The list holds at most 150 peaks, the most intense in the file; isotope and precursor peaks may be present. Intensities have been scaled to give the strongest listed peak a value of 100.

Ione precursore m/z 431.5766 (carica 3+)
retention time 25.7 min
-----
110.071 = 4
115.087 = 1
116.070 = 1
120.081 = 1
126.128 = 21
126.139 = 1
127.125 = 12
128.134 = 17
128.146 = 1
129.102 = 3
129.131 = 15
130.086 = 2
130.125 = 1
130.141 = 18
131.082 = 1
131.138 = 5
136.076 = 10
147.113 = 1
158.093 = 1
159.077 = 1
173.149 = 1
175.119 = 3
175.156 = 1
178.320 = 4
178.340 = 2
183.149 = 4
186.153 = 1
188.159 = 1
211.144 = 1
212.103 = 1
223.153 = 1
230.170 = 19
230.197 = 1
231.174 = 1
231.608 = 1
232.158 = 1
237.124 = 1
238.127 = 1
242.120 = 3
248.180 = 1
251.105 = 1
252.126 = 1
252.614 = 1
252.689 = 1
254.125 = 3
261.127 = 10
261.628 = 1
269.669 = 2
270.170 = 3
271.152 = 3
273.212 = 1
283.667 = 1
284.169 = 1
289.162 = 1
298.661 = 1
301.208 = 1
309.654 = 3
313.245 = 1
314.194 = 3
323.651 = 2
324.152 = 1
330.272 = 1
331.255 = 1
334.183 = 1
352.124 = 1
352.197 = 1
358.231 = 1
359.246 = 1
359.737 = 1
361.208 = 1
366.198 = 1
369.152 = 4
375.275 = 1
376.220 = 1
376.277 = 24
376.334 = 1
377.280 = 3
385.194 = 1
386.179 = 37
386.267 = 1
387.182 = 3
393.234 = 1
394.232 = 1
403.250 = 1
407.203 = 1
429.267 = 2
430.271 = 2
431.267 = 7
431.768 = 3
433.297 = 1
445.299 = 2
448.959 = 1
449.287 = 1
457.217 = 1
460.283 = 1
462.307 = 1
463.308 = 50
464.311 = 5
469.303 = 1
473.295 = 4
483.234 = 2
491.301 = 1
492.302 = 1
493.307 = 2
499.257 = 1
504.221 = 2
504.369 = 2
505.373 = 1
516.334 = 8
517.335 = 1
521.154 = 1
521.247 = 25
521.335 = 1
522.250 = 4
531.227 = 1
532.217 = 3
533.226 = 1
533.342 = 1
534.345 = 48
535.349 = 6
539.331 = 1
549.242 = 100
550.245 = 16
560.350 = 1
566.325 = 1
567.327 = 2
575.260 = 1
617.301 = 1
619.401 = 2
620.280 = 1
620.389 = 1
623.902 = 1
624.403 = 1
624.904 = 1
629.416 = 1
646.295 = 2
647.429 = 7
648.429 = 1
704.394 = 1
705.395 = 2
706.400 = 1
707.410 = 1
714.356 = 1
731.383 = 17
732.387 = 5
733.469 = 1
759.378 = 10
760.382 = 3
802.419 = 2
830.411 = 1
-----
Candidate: NRDYPLASK[TMT6plex]
P(correct): 0.99
Other possibilities: n/a
Modifications: a TMT 6/10/11-plex tag on K9
Calculated monoisotopic mass: 1291.7087 Da
Mass error: -0.6 ppm
Intensity explained: 79%
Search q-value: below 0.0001
Measured neutral mass: 1291.708 Da
Order not fixed by the main ion series: N1-R2
Identified fragments:
126.13: reporter
127.13: reporter
128.13: reporter
129.13: reporter
130.14: reporter
131.08: internal AS-CO
131.14: reporter
136.08: imm. Y
159.08: internal AS
183.15: internal PL-CO
211.14: internal PL
223.15: y2-H2O++
230.17: whole tag
231.17: whole tag iso1
232.16: y2++
254.13: b2-NH3
271.15: b2
323.65: b5++
324.15: b5++ iso1
359.25: y1-NH3
369.15: b3-NH3
376.28: y1
377.28: y1 iso1
386.18: b3
387.18: b3 iso1
407.20: b7-NH3++
445.30: y2-H2O
463.31: y2
464.31: y2 iso1
516.33: y3-H2O
517.34: y3-H2O iso1
521.25: a4
522.25: a4 iso1
531.23: b4-H2O
532.22: b4-NH3
533.23: b4-NH3 iso1
534.35: y3
535.35: y3 iso1
549.24: b4
550.25: b4 iso1
629.42: y4-H2O
646.30: b5
647.43: y4
648.43: y4 iso1
731.38: a6
732.39: a6 iso1
759.38: b6
760.38: b6 iso1
802.42: a7
830.41: b7

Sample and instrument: The sample was obtained from Homo sapiens. Experimental condition: material: cultured cells. The digesting enzyme was trypsin. Setup: Orbitrap Fusion Lumos, HCD.